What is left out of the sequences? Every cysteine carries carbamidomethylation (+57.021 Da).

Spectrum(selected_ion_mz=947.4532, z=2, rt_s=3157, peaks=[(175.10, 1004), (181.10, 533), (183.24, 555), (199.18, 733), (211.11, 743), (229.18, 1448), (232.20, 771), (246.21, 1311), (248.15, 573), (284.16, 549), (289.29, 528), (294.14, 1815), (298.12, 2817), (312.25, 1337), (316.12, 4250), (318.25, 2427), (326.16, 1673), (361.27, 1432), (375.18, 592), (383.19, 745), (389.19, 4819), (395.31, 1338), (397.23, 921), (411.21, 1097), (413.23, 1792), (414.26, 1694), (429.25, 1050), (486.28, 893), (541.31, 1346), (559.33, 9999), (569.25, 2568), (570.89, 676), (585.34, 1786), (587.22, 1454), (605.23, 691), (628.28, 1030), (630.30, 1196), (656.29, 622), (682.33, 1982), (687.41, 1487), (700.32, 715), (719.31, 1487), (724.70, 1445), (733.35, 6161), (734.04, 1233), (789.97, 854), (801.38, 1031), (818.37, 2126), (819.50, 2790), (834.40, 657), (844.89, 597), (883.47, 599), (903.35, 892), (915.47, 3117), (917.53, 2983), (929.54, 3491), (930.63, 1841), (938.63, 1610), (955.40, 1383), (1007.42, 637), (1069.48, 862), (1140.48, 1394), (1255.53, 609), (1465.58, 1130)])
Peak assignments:
y13++ 733.35
b3 316.12
b3-H2O 298.12
y7 818.37
precursor-H2O++ 938.63
y6 719.31
y5-H2O 587.22
b2 or y2-NH3 229.18
y10 1140.48
y8 955.40
y2 246.21
y13 1465.58
b4-H2O 411.21
b4 429.25
y7-NH3 801.38
y11++ 628.28
y1 175.10
y4-H2O 486.28
y9 1069.48
y14++ 789.97
b2-H2O 211.11
y5 605.23
y10++ 570.89
y11 1255.53
y3 375.18
Potential peptides:
- (+42.01)-ADSLPLDANHVNTEEAR, probable
PTMs: acetylation on the N-terminus
Formula: C78H124N24O31
Precursor mass error: +2.9 ppm
Explained intensity: 36%
Backbone bonds with an ion: 12 of 16
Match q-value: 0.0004
Measured neutral mass: 1892.892 Da
Residues the ladder does not order: A1-S3, P5-L6, T13-E14

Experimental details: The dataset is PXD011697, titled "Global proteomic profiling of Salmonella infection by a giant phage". Source organism: Salmonella phage SPN3US. Conditions of this sample: material: cells; medium: M9CA medium with glucose. The protease here was trypsin. Data acquired on Orbitrap Fusion Lumos. Fragment masses are of low resolution, good to about 0.5 m/z.